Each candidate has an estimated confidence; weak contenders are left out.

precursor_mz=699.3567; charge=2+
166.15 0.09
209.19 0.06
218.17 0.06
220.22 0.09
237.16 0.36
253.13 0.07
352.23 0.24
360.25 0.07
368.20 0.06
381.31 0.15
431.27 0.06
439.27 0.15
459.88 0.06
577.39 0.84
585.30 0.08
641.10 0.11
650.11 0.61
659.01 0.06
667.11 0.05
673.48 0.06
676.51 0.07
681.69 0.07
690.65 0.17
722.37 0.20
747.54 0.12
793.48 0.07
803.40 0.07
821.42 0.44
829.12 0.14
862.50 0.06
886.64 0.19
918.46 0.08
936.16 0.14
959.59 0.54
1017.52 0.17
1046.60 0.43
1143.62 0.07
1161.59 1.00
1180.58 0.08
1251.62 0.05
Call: VHDSPDAVPVYAK (99%)
Modified residues: none; Error: +0.1 ppm; Matched intensity: 84%; Backbone bonds with an ion: 12 of 12; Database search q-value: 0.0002; Precursor neutral mass: 1396.699 Da
Ion assignments: 218.17 = y2+; 381.31 = y3+; 577.39 = y5+; 676.51 = y6+; 747.54 = y7+; 862.50 = y8+; 959.59 = y9+; 1046.60 = y10+; 1161.59 = y11+; 650.11 = y12++; 237.16 = b2+; 352.23 = b3+; 439.27 = b4+; 722.37 = b7+; 821.42 = b8+; 918.46 = b9+; 459.88 = b9++; 1017.52 = b10+; 1180.58 = b11+; 1251.62 = b12+; 1143.62 = y11-H2O+; 641.10 = y12-H2O++; 803.40 = b8-H2O+; 209.19 = a2+; 793.48 = a8+; 690.65 = parent-H2O++

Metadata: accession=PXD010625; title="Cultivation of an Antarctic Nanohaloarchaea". Experimental condition: run type: fraction series; organism: Candidatus Nanohaloarchaeum antarcticus with Halorubrum lacusprofundi (enrichment co-culture); material: cells (whole cell protein extract); extract: SDS-PAGE gel slice, in-gel trypsin digest; fraction: gel slice below 52 kDa. Digestion of the proteins employed trypsin. The peptides were measured on Orbitrap Fusion Lumos. Fragment m/z values are accurate only to about 0.5.